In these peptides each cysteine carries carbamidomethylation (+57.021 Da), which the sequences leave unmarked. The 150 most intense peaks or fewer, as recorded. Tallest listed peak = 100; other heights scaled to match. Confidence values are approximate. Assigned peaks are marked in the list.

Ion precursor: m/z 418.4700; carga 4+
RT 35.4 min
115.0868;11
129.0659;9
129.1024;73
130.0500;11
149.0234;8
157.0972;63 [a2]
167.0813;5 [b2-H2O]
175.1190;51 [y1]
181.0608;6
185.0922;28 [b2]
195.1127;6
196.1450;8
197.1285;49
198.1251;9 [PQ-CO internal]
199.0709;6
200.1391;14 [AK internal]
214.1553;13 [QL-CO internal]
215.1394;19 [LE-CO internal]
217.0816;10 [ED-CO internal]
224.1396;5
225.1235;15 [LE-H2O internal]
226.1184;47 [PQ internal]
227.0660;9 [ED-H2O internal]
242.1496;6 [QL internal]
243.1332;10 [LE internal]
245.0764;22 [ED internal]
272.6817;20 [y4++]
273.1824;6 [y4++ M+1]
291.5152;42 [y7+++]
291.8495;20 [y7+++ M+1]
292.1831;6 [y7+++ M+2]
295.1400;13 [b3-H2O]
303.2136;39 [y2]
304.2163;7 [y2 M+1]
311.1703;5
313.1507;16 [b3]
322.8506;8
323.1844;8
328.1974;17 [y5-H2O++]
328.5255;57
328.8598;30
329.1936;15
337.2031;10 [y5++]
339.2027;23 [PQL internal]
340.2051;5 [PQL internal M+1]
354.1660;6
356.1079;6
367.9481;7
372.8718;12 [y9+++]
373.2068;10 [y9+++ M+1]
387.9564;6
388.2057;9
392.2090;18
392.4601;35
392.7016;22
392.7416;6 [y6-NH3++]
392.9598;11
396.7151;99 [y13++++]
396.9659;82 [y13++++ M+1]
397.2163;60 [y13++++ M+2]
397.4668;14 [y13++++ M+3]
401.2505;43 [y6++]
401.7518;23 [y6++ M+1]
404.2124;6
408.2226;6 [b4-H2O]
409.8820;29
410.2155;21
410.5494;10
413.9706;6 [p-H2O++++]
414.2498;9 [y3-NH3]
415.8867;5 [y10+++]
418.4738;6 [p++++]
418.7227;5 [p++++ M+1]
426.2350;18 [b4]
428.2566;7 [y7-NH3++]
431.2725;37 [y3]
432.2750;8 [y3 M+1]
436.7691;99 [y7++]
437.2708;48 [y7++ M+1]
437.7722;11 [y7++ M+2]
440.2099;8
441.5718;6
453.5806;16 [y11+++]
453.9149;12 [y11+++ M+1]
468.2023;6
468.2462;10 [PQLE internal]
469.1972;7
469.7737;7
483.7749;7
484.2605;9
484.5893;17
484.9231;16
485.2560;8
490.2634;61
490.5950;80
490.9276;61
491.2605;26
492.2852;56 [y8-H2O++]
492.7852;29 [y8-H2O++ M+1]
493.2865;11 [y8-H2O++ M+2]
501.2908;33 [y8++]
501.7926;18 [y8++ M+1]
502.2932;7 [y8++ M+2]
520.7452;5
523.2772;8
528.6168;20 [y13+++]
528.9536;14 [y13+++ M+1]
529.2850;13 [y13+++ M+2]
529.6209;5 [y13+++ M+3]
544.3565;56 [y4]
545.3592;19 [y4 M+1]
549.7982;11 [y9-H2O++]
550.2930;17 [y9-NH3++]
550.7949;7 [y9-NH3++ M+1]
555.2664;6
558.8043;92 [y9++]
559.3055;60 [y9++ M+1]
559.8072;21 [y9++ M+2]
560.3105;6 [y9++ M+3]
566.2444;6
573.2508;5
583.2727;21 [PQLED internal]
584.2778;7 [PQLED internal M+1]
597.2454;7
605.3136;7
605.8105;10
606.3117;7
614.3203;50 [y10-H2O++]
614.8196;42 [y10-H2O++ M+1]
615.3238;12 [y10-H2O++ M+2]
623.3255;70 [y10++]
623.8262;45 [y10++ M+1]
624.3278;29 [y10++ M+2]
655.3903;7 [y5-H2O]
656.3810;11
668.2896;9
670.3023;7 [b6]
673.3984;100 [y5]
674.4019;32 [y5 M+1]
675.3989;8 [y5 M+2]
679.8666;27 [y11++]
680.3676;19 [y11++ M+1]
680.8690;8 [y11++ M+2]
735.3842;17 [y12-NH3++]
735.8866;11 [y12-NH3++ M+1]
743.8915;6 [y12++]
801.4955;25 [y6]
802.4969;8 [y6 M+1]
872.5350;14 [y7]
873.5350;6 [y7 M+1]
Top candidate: SPQLEDEAKELQKR (90%)
Mods: none | Calculated mass: 1669.8635 Da | Precursor error: -7.5 ppm | Backbone bonds with an ion: 13 of 13 | Residues the ladder does not order: none

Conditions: The sample derives from Homo sapiens. The proteins were cleaved with trypsin. Spectra were acquired by HCD fragmentation.